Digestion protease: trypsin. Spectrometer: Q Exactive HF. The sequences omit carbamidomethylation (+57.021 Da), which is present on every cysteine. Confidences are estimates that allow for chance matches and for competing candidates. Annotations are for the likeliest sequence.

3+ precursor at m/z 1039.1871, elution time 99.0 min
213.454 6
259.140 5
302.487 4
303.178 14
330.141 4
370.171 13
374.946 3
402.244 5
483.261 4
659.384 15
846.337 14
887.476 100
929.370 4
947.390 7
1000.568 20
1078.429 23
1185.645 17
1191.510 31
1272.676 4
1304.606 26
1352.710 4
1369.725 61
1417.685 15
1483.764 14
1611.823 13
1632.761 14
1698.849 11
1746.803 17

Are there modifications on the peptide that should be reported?
The answer is no.

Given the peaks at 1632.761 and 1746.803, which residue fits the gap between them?
Gap 114.042: asparagine (N), residue mass 114.043.

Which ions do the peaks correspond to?
887.48: y8
1369.73: y13
1191.51: b10
1304.61: b11
1078.43: b9
1000.57: y9
1185.65: y11
1746.80: b16
659.38: y6
1417.69: b12
846.34: b7
303.18: y2
1483.76: y14
1632.76: b15
370.17: internal ANPS
1611.82: y16
1698.85: y17
947.39: b8
402.24: y3
1272.68: y12
1352.71: y13-NH3
929.37: b8-H2O
330.14: internal SGAN

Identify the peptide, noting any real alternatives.
RCDEEGVTMILLSGANPSGQLPMGSLVQR (0.99)